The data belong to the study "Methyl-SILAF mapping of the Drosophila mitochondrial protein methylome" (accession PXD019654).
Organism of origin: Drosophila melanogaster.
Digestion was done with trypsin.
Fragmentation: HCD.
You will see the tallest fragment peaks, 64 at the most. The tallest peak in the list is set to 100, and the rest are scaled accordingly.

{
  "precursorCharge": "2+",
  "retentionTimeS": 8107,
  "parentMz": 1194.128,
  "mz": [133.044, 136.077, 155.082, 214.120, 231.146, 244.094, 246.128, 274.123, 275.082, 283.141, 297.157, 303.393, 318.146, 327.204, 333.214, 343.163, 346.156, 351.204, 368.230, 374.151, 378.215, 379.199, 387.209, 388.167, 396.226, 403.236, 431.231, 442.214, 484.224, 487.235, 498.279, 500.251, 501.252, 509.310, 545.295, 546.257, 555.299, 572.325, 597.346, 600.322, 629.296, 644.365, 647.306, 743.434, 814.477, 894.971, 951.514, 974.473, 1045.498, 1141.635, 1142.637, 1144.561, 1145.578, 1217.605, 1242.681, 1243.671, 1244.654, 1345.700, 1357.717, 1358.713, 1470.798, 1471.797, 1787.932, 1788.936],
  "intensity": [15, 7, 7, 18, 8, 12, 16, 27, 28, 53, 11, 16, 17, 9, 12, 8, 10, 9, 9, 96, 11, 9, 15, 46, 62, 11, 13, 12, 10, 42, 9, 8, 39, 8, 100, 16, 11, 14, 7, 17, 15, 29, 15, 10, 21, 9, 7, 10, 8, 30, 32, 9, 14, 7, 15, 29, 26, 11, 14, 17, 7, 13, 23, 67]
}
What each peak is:
| m/z | ion |
|---|---|
| 333.214 | y3 +SVK |
| 545.295 | y5 +PD |
| 644.365 | y6 +V |
| 743.434 | y7 +V |
| 814.477 | y8 +A |
| 1141.635 | y11 +PMV |
| 1242.681 | y12 +T |
| 1357.717 | y13 +D |
| 1470.798 | y14 +I |
| 1787.932 | y17 +PGY |
| 214.120 | b2 +VN |
| 374.151 | b3 +C[+57.0215] |
| 487.235 | b4 +I |
| 600.322 | b5 +L |
| 1145.578 | b10 |
| 346.156 | a3 |
| 572.325 | a5 |
| 318.146 | int PGY |
| 387.209 | int C[+57.0215]IL |
| 388.167 | int NC[+57.0215]I |
| 431.231 | int LPGY |
| 498.279 | int PMVAV |
| 501.252 | int NC[+57.0215]IL |
| 546.257 | int PGYID |
| 597.346 | int PMVAVV |
| 647.306 | int PGYIDT |
| 133.044 | imm. C(cam) |
| 136.077 | imm. Y |
| 1142.637 | y11+i |
| 1358.713 | y13+i |
Likeliest peptide: VNC[+57.0215]ILPGYIDTPMVAVVPDSVK - high
Intensity explained: 56%; Measured neutral mass: 2386.241 Da